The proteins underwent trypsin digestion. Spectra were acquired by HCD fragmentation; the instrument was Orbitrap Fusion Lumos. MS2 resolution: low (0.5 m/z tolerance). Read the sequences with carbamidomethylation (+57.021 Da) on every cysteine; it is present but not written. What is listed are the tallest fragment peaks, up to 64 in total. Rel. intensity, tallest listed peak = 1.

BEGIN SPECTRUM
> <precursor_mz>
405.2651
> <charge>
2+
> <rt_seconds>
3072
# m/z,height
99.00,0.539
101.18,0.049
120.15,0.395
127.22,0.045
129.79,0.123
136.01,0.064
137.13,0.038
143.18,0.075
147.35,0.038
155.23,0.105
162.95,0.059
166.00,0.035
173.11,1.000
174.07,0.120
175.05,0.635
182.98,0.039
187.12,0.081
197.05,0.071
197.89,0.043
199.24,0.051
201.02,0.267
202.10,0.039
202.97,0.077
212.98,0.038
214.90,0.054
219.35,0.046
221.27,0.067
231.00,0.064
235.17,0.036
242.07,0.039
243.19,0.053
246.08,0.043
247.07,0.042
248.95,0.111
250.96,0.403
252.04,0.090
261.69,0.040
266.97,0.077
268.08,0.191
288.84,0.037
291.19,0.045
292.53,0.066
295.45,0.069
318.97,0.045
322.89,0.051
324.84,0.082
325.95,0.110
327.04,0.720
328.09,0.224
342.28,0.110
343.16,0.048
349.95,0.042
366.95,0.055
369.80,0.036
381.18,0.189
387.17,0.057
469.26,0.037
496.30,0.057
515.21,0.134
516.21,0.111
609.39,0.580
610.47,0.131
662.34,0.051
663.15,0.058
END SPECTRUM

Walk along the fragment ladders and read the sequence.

The 2+ precursor ion, m/z 405.2651, has neutral mass 808.516 Da.

Start at 19.018 (water plus a proton) and follow the y series from the C-terminus:
y 155.23: +136.21 = an open gap
y 268.08: +112.85 = L/I
y 381.18: +113.10 = L/I
y 496.30: +115.12 = D
y 609.39: +113.09 = L/I
Beyond the last y ion, up to the whole peptide (MH+): 200.13 = a gap that could be A + E, or L/I + S, or T + V

Reading, N- to C-terminus: [200.13 Da]LDLL[136.21 Da] (unresolved stretches are given as masses). L is written for L/I.

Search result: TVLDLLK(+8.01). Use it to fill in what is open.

TV weighs 200.116, for the gap of 200.13.
K(+8.01) weighs 136.109, for the gap of 136.21.
The peptide's calculated mass is 808.515 Da.

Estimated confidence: probable
Peak annotations: 155.23 y1; 173.11 a2; 182.98 b2-H2O; 201.02 b2; 268.08 y2; 381.18 y3; 496.30 y4; 609.39 y5; 610.47 y5 isotope